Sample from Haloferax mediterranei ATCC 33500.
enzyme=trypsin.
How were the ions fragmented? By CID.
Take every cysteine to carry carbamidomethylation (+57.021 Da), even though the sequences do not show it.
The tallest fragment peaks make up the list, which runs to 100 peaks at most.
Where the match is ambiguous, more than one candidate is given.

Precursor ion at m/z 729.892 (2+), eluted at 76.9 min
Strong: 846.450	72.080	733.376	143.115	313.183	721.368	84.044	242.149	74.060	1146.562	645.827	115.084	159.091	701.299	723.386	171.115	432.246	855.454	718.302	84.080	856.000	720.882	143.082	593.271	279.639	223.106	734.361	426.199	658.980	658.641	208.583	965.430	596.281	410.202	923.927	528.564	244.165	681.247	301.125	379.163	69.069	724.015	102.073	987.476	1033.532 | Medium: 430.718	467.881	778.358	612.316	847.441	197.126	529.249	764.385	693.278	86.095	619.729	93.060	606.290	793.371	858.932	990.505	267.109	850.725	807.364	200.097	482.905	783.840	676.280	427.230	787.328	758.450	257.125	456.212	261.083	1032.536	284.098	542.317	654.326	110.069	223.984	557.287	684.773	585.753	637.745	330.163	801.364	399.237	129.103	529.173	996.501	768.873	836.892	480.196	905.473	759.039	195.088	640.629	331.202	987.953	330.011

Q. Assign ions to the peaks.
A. 244.17: y2 +PK, 331.20: y3 +S, 432.25: y4 +T, 733.38: y7 +SDV, 846.45: y8 +I, 1032.54: y9 +W, 1146.56: y10 +N, 171.12: b2 +GI, 242.15: b3 +A, 313.18: b4 +A, 427.23: b5 +N, 129.10: y1-H2O, 410.20: b5-NH3, 596.28: b6-NH3, 399.24: a5, 720.88: precursor-H2O^2+, 721.37: precursor-NH3^2+, 257.13: int(AAN), 72.08: imm(V), 74.06: imm(T), 84.08: imm(K-NH3), 86.10: imm(L/I), 159.09: imm(W), 1033.53: y9 iso1

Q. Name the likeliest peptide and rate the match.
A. GIAANWISDVTSPK, good, 90%

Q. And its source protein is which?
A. NAD(P)/FAD-dependent oxidoreductase (ndh, I3R533), residues 375 to 388.

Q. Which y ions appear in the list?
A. y2, y3, y4, y7, y8, y9 and y10.